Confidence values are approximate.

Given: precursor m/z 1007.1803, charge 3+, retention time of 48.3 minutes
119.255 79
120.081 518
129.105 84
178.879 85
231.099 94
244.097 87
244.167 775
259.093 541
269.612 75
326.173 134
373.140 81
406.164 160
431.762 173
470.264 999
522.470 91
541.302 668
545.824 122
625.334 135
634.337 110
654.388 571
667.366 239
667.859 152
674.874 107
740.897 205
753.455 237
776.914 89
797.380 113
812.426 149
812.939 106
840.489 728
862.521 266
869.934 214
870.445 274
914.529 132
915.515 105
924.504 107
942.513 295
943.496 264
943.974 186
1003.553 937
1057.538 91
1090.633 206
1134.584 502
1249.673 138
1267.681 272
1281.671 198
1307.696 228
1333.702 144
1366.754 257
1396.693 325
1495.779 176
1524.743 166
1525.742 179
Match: EEFPGLRIPLDVEGADFMYSVIAPEPK, very strong, 99%
PTMs: none; Calculated monoisotopic mass: 3018.5049 Da; Share of listed intensity explained: 77%; Order not fixed by the main ion series: P4-I8, P9-D11, P24-E25, P26-K27
Ion assignments: 244.17 y2 +PK | 470.26 y4 +PE | 541.30 y5 +A | 654.39 y6 +I | 753.46 y7 +V | 840.49 y8 +S | 1003.55 y9 +Y | 1134.58 y10 +M | 1281.67 y11 +F | 1396.69 y12 +D | 1524.74 y14 +GA | 1307.70 y24^2 | 259.09 b2 +EE | 406.16 b3 +F | 942.51 b8 | 1267.68 b11 +PLD | 634.34 b11^2 | 1366.75 b12 +V | 1495.78 b13 +E | 776.91 b14^2 +G | 812.43 b15^2 +A | 869.93 b16^2 +D | 129.11 y1-18 | 924.50 b8-18 | 1249.67 b11-18 | 625.33 b11-18^2 | 674.87 b12-18^2 | 231.10 a2 | 244.10 int(GAD) | 326.17 int(PLD) | 373.14 int(EGAD) | 120.08 immonium F | 1525.74 y14 M+1

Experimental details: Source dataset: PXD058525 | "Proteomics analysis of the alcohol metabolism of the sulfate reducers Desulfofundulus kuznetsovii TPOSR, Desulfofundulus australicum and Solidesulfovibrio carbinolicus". The protease used was trypsin. Fragmentation: HCD; instrument: Orbitrap Exploris 480.